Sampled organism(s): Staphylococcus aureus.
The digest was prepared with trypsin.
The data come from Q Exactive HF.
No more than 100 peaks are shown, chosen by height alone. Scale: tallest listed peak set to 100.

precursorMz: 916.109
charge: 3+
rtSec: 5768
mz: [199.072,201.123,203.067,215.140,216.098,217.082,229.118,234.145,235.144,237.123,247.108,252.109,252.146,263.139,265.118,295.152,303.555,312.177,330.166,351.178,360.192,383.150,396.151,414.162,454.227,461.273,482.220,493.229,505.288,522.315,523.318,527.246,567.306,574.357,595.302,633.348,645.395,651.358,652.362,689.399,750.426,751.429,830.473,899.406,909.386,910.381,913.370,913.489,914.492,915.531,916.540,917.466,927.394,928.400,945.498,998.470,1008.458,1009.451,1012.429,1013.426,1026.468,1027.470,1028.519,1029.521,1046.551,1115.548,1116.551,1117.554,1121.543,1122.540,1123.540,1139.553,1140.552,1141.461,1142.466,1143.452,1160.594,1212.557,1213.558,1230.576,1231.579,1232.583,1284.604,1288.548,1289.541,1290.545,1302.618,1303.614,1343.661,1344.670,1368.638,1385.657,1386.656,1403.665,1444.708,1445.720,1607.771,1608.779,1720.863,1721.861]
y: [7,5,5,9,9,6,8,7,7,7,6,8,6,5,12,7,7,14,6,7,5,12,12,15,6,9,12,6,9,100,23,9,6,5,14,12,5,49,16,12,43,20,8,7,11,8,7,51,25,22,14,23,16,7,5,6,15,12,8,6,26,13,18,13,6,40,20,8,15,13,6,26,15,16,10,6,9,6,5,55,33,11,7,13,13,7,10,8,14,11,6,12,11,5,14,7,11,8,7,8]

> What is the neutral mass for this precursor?
It comes to 2745.305 Da, via (m/z − 1.00728) × 3.

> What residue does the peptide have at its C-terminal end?
Arginine, symbol R.

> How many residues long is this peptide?
23 residues long.

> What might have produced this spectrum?
ESNTLMNHVIYTIDSDYVEPIHR (prob. 0.99)

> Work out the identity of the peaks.
b2-H2O 199.072, int(ID-CO) 201.123, int(DS) 203.067, int(TL) 215.140, int(NT) 216.098, b2 217.082, int(ID) 229.118, int(YV-CO) 235.144, int(YT-CO) 237.123, int(YT-H2O) 247.108, int(NH) 252.109, int(YV) 263.139, int(YT) 265.118, y2-NH3 295.152, y2 312.177, int(TID) 330.166, int(NHV) 351.178, int(MNH) 383.150, b4-H2O 414.162, int(MNHV) 482.220, int(YTID) 493.229, y4-NH3 505.288, y4 522.315, y4 13C 523.318, b5-H2O 527.246, y5-H2O 633.348, y5 651.358, y5 13C 652.362, y6 750.426, y6 13C 751.429, a8 899.406, b8-H2O 909.386, y7 913.489, y7 13C 914.492, b8 927.394, b8 13C 928.400, a9 998.470, b9-H2O 1008.458, b9 1026.468, b9 13C 1027.470, y8 1028.519, y8 13C 1029.521, y9 1115.548, y9 13C 1116.551, y9 13C2 1117.554, b10-H2O 1121.543, b10-H2O 13C 1122.540, b10-H2O 13C2 1123.540, b10 1139.553, b10 13C 1140.552, y10-H2O 1212.557, y10-H2O 13C 1213.558, y10 1230.576, y10 13C 1231.579, y10 13C2 1232.583, b11-H2O 1284.604, b11 1302.618, b11 13C 1303.614, y11 1343.661, y11 13C 1344.670, b12-H2O 1385.657, b12-H2O 13C 1386.656, b12 1403.665, y12 1444.708, y12 13C 1445.720, y13 1607.771, y13 13C 1608.779, y14 1720.863, y14 13C 1721.861